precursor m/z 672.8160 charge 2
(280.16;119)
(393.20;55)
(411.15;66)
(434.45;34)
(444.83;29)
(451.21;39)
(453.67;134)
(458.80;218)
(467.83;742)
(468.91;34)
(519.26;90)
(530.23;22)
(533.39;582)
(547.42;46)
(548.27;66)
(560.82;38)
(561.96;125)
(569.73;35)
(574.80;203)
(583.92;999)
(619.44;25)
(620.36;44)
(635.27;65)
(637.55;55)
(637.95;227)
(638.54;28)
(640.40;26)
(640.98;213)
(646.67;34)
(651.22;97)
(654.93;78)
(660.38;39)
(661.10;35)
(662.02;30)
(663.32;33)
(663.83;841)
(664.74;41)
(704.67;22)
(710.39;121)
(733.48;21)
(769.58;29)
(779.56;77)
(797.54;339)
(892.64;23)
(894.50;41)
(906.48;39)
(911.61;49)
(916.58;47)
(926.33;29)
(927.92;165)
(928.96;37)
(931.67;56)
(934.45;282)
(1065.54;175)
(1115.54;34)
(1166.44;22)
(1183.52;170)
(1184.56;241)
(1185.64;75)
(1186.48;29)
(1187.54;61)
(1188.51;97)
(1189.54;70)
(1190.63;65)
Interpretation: [+304.2071]-EIYSHMTC[+57.0215] - 0.99
Monoisotopic mass: 1343.6174 Da | Mass error: -0.0 ppm | Share of listed intensity explained: 64% | Observed mass: 1343.617 Da | Peptide ends: one end was not made by the enzyme | Order not shown by the fragments: E1-I2
Assigned peaks:
- y2, 280.16
- y3, 411.15
- y4, 548.27
- y5, 635.27
- b2, 547.42
- b3, 710.39
- b4, 797.54
- b5, 934.45
- b5(2+), 467.83
- b6, 1065.54
- b6(2+), 533.39
- b7(2+), 583.92
- y3-H2O, 393.20
- y4-H2O, 530.23
- b5-H2O, 916.58
- b5-H2O(2+), 458.80
- b7-H2O(2+), 574.80
- a2, 519.26
- a5, 906.48
- parent-H2O(2+), 663.83

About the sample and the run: Sample: Mus musculus. Recorded for this sample: material: retina; mixed conditions: nine mouse strains at 4, 12 and 18 months, both sexes, plus pooled carrier channel. The peptides come from proteins digested with trypsin. Spectra were recorded on Orbitrap Eclipse using CID fragmentation. Fragment m/z values are accurate only to about 0.5.